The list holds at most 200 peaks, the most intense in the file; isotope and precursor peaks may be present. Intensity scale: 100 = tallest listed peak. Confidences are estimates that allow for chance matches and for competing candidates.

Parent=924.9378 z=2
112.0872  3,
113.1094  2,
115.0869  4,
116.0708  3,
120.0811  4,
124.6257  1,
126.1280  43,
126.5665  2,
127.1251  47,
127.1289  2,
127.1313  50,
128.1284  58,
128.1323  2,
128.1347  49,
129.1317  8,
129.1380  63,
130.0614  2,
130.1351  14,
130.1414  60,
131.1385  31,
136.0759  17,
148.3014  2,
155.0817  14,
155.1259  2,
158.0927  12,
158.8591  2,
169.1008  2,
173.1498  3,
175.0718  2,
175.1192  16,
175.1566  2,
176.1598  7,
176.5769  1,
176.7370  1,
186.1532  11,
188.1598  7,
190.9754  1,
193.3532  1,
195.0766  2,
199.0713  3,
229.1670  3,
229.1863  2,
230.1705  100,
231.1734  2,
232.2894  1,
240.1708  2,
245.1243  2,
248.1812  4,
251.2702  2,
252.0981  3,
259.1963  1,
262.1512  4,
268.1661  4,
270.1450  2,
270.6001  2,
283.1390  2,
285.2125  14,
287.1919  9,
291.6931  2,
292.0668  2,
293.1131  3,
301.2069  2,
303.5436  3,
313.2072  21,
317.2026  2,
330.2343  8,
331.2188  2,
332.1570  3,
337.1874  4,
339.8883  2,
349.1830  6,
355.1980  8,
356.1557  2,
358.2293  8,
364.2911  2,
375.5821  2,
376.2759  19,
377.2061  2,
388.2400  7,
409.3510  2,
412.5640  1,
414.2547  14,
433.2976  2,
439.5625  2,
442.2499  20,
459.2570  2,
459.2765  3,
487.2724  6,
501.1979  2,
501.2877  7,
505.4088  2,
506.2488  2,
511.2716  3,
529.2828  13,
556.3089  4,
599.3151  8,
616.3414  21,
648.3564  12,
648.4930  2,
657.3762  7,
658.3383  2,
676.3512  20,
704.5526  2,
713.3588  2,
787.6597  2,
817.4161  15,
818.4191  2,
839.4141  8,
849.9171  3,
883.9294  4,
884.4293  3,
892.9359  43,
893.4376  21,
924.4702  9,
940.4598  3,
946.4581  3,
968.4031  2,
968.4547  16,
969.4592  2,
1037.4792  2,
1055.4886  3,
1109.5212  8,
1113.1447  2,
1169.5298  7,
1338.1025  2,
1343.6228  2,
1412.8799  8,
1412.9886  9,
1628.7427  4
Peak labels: imm R-NH3 (112.09); imm F (120.08); tag reporter (126.13); tag reporter (127.13); tag reporter (127.13); tag reporter (127.13); tag reporter (128.13); tag reporter (128.13); tag reporter (128.13); tag reporter (129.13); tag reporter (129.14); tag reporter (130.14); tag reporter (130.14); tag reporter (131.14); imm Y (136.08); y1-NH3 (158.09); y1 (175.12); intact tag (230.17); intact tag M+1 (231.17); y2-NH3 (245.12); y2 (262.15); y3-NH3 (332.16); y3 (349.18); b1 (377.21); b2-CH4SO (442.25); b2 (506.25); b3-CH4SO (529.28); y6-NH3 (599.32); y6 (616.34); b4-CH4SO (676.35); y7-NH3 (713.36); y8 (817.42); y8 M+1 (818.42); b5-CH4SO (839.41); precursor-CH4SO 2+ (892.94); precursor-CH4SO 2+ M+1 (893.44); y9 (946.46); b6-CH4SO (968.45); b6-CH4SO M+1 (969.46); b7-CH4SO (1055.49); y10 (1109.52); b8-CH4SO (1169.53); y12 (1343.62)
Proposed sequence: (+229.16)-M(+15.99)ESFYESNPGLSSR (99%)
Bonds covered: 9 of 13
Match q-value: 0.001
Residues the ladder does not order: S3-F4, S7-N8, P9-L11

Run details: Taxonomy: Emiliania huxleyi. Proteins were subjected to digestion with trypsin. The mass spectrometer used was Q Exactive HF, with HCD as the fragmentation method.